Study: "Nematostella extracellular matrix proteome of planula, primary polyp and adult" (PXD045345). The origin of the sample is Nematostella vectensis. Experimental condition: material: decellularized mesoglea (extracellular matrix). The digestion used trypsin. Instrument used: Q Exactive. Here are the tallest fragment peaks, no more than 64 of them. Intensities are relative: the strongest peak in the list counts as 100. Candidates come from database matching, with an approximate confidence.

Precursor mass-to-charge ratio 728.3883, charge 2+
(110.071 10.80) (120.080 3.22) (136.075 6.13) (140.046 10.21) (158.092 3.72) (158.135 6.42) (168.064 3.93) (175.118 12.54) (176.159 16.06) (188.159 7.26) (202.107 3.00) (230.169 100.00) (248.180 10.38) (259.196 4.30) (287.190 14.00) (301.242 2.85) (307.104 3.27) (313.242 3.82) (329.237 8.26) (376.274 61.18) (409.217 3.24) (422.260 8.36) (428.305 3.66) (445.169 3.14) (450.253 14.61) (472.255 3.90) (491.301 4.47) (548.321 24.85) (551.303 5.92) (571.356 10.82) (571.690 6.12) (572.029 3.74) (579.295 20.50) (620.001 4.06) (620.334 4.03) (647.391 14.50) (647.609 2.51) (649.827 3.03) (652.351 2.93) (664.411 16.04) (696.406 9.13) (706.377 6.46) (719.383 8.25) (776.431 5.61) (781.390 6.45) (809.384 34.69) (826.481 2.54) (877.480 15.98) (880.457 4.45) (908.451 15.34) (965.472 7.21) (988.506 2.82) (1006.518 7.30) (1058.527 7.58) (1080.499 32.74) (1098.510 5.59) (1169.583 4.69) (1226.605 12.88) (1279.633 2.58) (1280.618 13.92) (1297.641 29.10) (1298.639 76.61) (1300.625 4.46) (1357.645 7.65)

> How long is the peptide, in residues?
Residue count: 9.

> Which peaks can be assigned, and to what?
136.075 imm(Y), 230.169 whole tag, 259.196 a1+, 287.190 b1+, 376.274 y1+, 422.260 a2+, 450.253 b2+, 491.301 y2+, 548.321 y3+, 551.303 a3+, 579.295 b3+, 647.391 y4+, 719.383 prec-H2O++, 776.431 y5+, 781.390 a5+, 809.384 b5+, 877.480 y6+, 880.457 a6+, 908.451 b6+, 965.472 b7+, 988.506 y7-H2O+, 1006.518 y7+, 1080.499 b8+, 1169.583 y8+

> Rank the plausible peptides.
1. (+229.16)-GYETEVGDK(+229.16) | firm, 99%

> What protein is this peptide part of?
Uncharacterized protein (NEMVEDRAFT_v1g82183, A7RHG7), residues 732 to 740.

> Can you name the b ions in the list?
b1, b2, b3, b5, b6, b7 and b8.